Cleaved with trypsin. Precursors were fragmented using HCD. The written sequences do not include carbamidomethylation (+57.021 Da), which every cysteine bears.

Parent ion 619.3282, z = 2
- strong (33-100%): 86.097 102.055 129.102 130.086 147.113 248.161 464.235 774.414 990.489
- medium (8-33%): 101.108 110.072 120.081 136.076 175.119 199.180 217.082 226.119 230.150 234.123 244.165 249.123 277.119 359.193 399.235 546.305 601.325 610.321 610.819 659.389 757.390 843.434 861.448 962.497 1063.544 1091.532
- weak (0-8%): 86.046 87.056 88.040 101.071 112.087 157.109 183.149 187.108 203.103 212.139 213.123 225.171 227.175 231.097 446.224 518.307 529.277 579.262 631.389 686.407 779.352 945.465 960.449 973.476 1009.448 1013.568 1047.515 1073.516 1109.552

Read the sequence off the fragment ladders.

The precursor m/z of 619.3282 at charge 2+ translates to a neutral mass of 1236.642 Da.

The y ladder begins at 19.018 (water plus a proton) and is read from the C-terminus:
y1 147.113: +128.095 = K
y2 248.161: +101.048 = T
y4 464.235: +216.074 = possibly D + T, or E + S (order not shown)
y5 579.262: +115.027 = D
Delta (MH+ - last y): 658.39 = an unread stretch

Series: b; read from: N-terminus; start: a proton (1.007):
b ion 399.235: +398.228 = an unread stretch
b ion 546.305: +147.070 = F
b ion 659.389: +113.084 = L/I
b ion 774.414: +115.025 = D
b ion 861.448: +87.034 = S
b ion 990.489: +129.041 = E
b ion 1091.532: +101.043 = T
MH+ less water exceeds the last b ion by 128.11, corresponding to K

Putting the steps together: <gap 398.228>FLDSETK. This is not a full sequence. L = Leu or Ile.

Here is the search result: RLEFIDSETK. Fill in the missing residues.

398.228: RLE, 398.228 by calculation
Calculated mass 1236.635 Da; observed 1236.642 Da.

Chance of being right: 0.99
Annotated peaks: 86.10 Imm-L/I, 88.04 Imm-D, 101.11 Imm-K, 102.06 Imm-E, 112.09 Imm-R-NH3, 120.08 Imm-F, 129.10 y1-H2O, 130.09 y1-NH3, 147.11 y1, 203.10 int. ET-CO, 217.08 int. SE, 230.15 y2-H2O, 231.10 int. ET, 248.16 y2, 249.12 int. EF-CO, 277.12 int. EF, 359.19 y3-H2O, 399.24 b3, 446.22 y4-H2O, 464.24 y4, 518.31 a4, 529.28 b4-NH3, 546.31 b4, 579.26 y5, 610.32 p-H2O(2+), 610.82 p-H2O(2+) iso1, 631.39 a5, 659.39 b5, 757.39 b6-NH3, 774.41 b6, 843.43 b7-H2O, 861.45 b7, 962.50 a8, 990.49 b8, 1063.54 a9, 1091.53 b9